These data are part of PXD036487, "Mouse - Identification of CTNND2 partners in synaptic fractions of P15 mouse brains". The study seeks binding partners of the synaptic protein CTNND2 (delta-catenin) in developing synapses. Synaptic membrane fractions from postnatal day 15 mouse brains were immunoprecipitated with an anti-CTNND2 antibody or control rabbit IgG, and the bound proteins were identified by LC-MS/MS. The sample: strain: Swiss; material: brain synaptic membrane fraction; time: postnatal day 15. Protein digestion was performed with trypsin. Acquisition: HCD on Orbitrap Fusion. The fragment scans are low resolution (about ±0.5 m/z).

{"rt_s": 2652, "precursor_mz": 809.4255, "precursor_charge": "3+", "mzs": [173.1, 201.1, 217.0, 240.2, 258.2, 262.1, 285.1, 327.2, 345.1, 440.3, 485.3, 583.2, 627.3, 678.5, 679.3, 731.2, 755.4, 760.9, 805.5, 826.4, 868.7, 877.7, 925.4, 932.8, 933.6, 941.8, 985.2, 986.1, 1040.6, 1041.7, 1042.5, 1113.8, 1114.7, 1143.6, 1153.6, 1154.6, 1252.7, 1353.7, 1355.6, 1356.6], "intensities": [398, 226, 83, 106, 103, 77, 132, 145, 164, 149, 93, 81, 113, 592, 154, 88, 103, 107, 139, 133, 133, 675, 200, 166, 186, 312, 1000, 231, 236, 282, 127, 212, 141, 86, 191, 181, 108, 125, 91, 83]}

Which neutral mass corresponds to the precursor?
2425.255 Da; that is (m/z − 1.00728) times 3.

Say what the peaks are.
mz,ion
627.3,y6
755.4,y7 +Q
826.4,y8 +A
925.4,y9 +V
1040.6,y10 +D
1153.6,y11 +L
1252.7,y12 +V
1353.7,y13 +T
805.5,y16 2+ +ANA
877.7,y18 2+ +GS
941.8,y19 2+ +Q
985.2,y20 2+ +S
1041.7,y21 2+ +L
1113.8,y23 2+ +GS
201.1,b2 +SL
345.1,b4 +GS
868.7,y18-H2O 2+
240.2,b3-H2O
173.1,a2
258.2,b3 or y2-NH3
760.9,y15-H2O 2+ or b24 3+

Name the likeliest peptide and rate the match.
* SLGSLSQGSANATVLDVAQTGGHKK (99%)

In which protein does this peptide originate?
Rap guanine nucleotide exchange factor 2 (Rapgef2, Q8CHG7), residues 930 to 954.

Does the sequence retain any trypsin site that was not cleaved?
1: after K24.

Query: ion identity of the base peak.
Ion: y20 2+. m/z: 985.2. Corresponds to the last 20 residues (SQGSANATVLDVAQTGGHKK), charge 2+.

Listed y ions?
y6, y7, y8, y9, y10, y11, y12, y13, y16, y18, y19, y20, y21 and y23.